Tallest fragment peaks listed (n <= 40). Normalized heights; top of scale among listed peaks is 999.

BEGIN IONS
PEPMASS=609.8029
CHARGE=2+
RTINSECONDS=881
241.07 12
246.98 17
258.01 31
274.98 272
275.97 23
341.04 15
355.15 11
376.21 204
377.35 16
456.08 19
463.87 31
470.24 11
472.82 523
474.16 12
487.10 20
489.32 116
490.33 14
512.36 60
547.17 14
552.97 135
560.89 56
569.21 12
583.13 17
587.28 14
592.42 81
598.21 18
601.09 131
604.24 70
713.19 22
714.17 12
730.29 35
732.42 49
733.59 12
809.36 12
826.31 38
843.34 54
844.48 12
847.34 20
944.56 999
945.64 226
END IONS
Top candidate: NC[Carbamidomethyl]PDQDLK[TMT6plex], confident, 99%
Chemical formula: C47[13C]4H84N13[15N]O18S
Calculated mass: 1217.5913 Da
Explained intensity: 88%
Bonds covered: 7 of 7
Order not shown by the fragments: none
What each peak is: 258.01 b2-NH3, 274.98 b2, 376.21 y1, 377.35 y1 isotope, 463.87 y6-H2O++, 472.82 y6++, 489.32 y2, 490.33 y2 isotope, 552.97 y7++, 601.09 parent-H2O++, 604.24 y3, 713.19 b6-NH3, 714.17 b6-NH3 isotope, 730.29 b6, 732.42 y4, 733.59 y4 isotope, 826.31 b7-NH3, 843.34 b7, 844.48 b7 isotope, 847.34 y5, 944.56 y6, 945.64 y6 isotope

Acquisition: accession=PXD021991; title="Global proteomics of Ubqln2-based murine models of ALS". The study covers Homo sapiens and Mus musculus. Enzymatic digestion was performed using trypsin. MS/MS fragmentation: CID. The fragment scans are low resolution (about ±0.5 m/z).